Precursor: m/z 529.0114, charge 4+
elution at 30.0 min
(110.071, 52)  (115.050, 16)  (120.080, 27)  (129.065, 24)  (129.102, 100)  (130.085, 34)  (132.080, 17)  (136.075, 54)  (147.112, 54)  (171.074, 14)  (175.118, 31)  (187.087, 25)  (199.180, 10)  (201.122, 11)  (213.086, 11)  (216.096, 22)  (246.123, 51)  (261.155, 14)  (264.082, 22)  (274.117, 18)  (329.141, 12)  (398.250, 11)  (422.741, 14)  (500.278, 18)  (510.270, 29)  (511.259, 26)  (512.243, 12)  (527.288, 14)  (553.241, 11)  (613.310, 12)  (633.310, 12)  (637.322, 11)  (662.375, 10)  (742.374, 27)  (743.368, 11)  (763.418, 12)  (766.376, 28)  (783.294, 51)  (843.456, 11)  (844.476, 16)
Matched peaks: {"147.112": "y1 +K", "662.375": "y5", "763.418": "y6 +T", "633.310": "y16^3+", "216.096": "b2 +TN", "129.102": "y1-18", "130.085": "y1-17", "110.071": "Imm-H", "136.075": "Imm-Y"}
Assignment: TNGASEKELEQYTHQLHK
Confidence in the match: 60%
Close rivals: none
Neutral mass: 2112.016 Da

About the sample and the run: Digested with trypsin. MS2 spectra: HCD, acquired on Orbitrap Exploris 480.